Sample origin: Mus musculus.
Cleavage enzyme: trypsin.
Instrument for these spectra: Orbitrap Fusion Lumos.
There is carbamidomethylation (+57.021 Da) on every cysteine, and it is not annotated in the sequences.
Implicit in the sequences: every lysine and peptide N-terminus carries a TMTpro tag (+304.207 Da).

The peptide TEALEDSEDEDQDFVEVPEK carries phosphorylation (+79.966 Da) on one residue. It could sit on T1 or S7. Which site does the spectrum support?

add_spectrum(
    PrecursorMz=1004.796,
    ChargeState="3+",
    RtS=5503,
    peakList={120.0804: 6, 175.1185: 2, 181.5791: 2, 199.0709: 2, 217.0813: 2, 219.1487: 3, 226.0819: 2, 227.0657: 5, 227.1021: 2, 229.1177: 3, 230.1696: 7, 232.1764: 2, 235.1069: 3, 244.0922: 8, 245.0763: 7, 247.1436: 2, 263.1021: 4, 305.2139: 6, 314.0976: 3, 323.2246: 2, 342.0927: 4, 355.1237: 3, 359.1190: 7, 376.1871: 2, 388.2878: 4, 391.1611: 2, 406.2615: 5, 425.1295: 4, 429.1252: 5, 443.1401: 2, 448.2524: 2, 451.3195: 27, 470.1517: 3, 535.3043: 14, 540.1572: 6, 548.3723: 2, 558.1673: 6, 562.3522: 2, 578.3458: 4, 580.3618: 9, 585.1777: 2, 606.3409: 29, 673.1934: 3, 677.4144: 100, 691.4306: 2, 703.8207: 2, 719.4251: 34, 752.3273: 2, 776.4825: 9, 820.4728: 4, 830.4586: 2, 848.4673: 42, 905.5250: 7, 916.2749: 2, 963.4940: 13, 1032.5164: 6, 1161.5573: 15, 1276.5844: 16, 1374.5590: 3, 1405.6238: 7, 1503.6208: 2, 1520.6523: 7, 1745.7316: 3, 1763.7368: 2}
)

Compatible with b3 at 606.3409, b4 at 719.4251 and b5 at 848.4673: S7. Not compatible: T1. The modified residue is S7: TEALEDS(ph)EDEDQDFVEVPEK.

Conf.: 0.99
Identified fragments: {"120.0804": "F immonium", "217.0813": "int. ED-CO", "219.1487": "int. FV-CO", "227.0657": "int. ED-H2O", "227.1021": "int. PE", "229.1177": "int. VE", "235.1069": "int. DF-CO", "244.0922": "int. DQ", "245.0763": "int. ED", "247.1436": "int. FV", "263.1021": "int. DF", "305.2139": "tag ion", "359.1190": "int. DQD", "376.1871": "int. FVE", "391.1611": "int. QDF", "406.2615": "b1", "451.3195": "y1", "535.3043": "b2", "562.3522": "y2-H2O", "578.3458": "a3", "580.3618": "y2", "606.3409": "b3", "677.4144": "y3", "691.4306": "a4", "719.4251": "b4", "776.4825": "y4", "820.4728": "a5", "830.4586": "b5-H2O", "848.4673": "b5", "905.5250": "y5", "963.4940": "b6", "1032.5164": "b7-H3PO4", "1161.5573": "b8-H3PO4", "1276.5844": "b9-H3PO4", "1374.5590": "b9", "1405.6238": "b10-H3PO4", "1520.6523": "b11-H3PO4", "1763.7368": "b13-H3PO4"}